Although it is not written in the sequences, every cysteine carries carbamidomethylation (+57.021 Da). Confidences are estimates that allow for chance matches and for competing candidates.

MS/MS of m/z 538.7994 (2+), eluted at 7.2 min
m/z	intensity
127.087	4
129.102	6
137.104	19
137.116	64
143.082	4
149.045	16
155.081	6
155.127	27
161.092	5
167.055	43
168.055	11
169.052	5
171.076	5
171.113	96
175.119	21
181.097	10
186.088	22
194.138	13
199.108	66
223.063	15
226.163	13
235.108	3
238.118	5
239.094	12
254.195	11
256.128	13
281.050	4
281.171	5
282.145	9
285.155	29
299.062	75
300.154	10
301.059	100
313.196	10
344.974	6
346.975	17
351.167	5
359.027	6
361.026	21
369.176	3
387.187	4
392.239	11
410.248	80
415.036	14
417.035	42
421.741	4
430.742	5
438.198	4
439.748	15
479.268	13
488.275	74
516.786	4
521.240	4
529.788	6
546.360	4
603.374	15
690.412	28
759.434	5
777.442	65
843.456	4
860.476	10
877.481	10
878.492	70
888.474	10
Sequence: TPTSSGK(+8.01)PSAK(+8.01) [0.99]
Mass error: -0.2 ppm
Explained intensity: 57%
Bonds covered: 10 of 10
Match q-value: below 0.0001
Measured neutral mass: 1075.584 Da
Order not fixed by the main ion series: none
Identified fragments:
137.116 y1-H2O
155.127 y1
171.113 a2
181.097 b2-H2O
194.138 int(GK(+8.01))
199.108 b2
226.163 y2
238.118 int(PSA-H2O)
256.128 int(PSA)
281.171 int(SGK(+8.01))
282.145 b3-H2O
300.154 b3
313.196 y3
369.176 b4-H2O
387.187 b4
392.239 y4-H2O
410.248 y4
430.742 y9-H2O++
439.748 y9++
479.268 y10-H2O++
488.275 y10++
529.788 parent-H2O++
546.360 y5
603.374 y6
690.412 y7
759.434 y8-H2O
777.442 y8
860.476 y9-H2O
878.492 y9

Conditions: This one is from Homo sapiens. The sample: strain: HEK293T; material: nuclear extract pull-down; extract: mononucleosome pull-down, in-gel digest; bait: H2AK119ub1 mononucleosome and unmodified H2A mononucleosome mixed. Proteins were cut into peptides with trypsin. Mass spectrometer Q Exactive, fragmentation HCD.